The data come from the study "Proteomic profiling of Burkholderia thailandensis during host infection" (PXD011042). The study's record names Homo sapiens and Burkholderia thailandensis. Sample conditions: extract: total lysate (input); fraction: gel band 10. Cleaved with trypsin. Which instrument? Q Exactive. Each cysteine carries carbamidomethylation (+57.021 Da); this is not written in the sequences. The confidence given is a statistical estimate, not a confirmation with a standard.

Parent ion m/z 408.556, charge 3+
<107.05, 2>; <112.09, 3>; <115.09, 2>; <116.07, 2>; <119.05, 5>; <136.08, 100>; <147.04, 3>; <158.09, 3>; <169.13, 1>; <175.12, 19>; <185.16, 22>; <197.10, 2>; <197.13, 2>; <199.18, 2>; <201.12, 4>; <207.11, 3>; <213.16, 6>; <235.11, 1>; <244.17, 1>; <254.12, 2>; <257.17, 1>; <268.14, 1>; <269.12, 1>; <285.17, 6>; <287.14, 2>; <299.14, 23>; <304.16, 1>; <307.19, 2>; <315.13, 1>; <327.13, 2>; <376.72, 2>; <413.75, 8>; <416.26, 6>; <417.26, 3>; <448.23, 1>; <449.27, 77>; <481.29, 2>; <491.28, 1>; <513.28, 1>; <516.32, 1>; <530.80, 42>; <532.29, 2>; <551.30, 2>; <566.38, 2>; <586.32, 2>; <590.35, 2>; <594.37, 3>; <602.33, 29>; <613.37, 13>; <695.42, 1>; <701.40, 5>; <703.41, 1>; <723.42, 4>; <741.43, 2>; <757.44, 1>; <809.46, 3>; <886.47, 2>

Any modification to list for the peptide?
Nope.

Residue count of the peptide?
The peptide has 10 residues.

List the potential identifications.
1. YYAGRPVIER (confidence 99%)

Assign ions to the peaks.
- imm. Y, 136.08
- y8^2, 449.27
- y9^2, 530.80
- a2, 299.14
- internal-VI-CO, 185.16
- y1, 175.12
- y5, 613.37
- y7^2, 413.75
- internal-VI, 213.16
- internal-AGR, 285.17
- y7-NH3, 809.46
- imm. R-NH3, 112.09
- internal-YA-CO, 207.11
- y1-NH3, 158.09
- y5^2, 307.19
- y6-NH3^2, 376.72
- y2-NH3, 287.14
- internal-PV, 197.13
- b2, 327.13
- y2, 304.16
- internal-PV-CO, 169.13
- y4, 516.32
- internal-YAGR, 448.23
- internal-YA, 235.11

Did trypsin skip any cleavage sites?
No site was missed.

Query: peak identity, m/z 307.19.
m/z 307.19 is labelled y5^2, which refers to the last 5 residues (PVIER), charge 2+.